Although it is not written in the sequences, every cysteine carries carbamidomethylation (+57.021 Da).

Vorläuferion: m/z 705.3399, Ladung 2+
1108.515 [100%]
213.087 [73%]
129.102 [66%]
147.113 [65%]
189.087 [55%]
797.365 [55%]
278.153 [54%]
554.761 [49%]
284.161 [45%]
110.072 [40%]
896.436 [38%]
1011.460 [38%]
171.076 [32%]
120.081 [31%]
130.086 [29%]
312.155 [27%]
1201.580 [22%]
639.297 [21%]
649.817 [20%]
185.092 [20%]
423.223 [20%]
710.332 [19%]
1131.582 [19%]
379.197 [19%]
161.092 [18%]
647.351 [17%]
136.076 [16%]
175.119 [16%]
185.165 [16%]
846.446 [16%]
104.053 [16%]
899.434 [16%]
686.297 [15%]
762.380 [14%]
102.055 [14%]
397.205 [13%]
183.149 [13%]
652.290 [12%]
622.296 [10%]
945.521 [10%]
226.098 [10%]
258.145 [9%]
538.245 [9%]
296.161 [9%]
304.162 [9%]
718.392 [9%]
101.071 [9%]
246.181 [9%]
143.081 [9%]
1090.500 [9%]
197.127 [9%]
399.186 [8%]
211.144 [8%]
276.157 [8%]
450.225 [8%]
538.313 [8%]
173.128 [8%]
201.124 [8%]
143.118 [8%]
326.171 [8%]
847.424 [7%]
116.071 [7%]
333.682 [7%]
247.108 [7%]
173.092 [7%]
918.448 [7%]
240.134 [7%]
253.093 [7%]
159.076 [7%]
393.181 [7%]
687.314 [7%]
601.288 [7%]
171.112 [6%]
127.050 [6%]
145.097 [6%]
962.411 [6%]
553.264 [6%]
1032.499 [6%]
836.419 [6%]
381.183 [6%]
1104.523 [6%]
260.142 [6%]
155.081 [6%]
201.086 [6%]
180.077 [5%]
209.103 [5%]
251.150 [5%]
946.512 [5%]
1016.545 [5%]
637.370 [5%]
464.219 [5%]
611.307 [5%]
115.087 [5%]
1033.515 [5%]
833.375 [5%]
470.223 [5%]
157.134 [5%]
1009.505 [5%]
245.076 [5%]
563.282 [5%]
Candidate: TSLPDVSATDFEK
How sure: 99%
Theoretical neutral mass: 1408.6722 Da
Mass error: -4.9 ppm
Bonds covered: 11 of 12
Protein match: Ketohexokinase (KHK, P50053)
Protein's organism: Homo sapiens
Residues whose order the peaks leave open: T1-S2
Peak identities:
147.113,y1+
276.157,y2+
423.223,y3+
538.245,y4+
639.297,y5+
710.332,y6+
797.365,y7+
399.186,y7++
896.436,y8+
1011.460,y9+
1108.515,y10+
554.761,y10++
611.307,y11++
189.087,b2+
129.102,y1-H2O+
130.086,y1-NH3+
258.145,y2-H2O+
1090.500,y10-H2O+
171.076,b2-H2O+
284.161,b3-H2O+
161.092,a2+
145.097,int. AT-CO
155.081,int. AT-H2O
159.076,int. SA
173.092,int. AT
173.128,int. SL-CO
183.149,int. LP-CO
185.092,int. PD-CO
201.124,int. SL
211.144,int. LP
213.087,int. PD
312.155,int. PDV
326.171,int. LPD
470.223,int. PDVSA
102.055,imm. E
120.081,imm. F

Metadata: Organism: Homo sapiens. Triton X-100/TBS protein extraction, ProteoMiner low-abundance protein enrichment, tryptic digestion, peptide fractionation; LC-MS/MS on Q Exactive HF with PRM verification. The sample: material: liver tissue; method: LC-MS/MS, Q Exactive HF. The fragments were produced by HCD.